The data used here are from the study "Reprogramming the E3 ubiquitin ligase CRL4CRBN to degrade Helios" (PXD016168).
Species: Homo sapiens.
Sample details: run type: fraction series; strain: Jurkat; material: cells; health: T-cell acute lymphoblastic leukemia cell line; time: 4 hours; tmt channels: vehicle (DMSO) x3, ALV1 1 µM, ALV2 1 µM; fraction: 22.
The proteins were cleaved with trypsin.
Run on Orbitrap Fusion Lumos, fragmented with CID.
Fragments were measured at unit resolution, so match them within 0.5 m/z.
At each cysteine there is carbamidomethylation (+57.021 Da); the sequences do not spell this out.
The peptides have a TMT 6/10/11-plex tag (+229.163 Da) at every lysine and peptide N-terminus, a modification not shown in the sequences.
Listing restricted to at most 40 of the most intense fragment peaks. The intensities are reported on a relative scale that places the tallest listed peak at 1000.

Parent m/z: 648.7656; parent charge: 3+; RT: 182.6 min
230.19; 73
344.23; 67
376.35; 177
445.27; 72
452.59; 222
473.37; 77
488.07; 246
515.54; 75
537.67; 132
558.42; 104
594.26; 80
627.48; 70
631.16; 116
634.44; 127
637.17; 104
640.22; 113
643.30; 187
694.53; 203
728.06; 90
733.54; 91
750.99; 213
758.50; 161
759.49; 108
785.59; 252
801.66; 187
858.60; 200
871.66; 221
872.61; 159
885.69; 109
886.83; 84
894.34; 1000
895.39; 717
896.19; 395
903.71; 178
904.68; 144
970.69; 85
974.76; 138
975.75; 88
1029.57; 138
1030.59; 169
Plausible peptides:
1. NTISLLVAGLKK, firm
Modifications: only the fixed ones | Molecular formula: C81[13C]12H165N18[15N]3O22 | Calculated monoisotopic mass: 1943.2752 Da | Mass error: -0.1 ppm | Bonds covered: 9 of 11 | Protein match: Cytoplasmic dynein 1 heavy chain 1 (DYNC1H1, Q14204) | Species: Homo sapiens | Residues the ladder does not order: S4-L5, G9-L10
Interpreted peaks:
ion	m/z
y1	376.35
y2	733.54
y4	903.71
y4(2+)	452.59
y5	974.76
y5(2+)	488.07
y6(2+)	537.67
y7(2+)	594.26
y10(2+)	750.99
b1	344.23
b2	445.27
b3	558.42
b5	758.50
b6	871.66
b7	970.69
y4-H2O	885.69
b4-H2O	627.48
b6 13C	872.61
y5 13C	975.75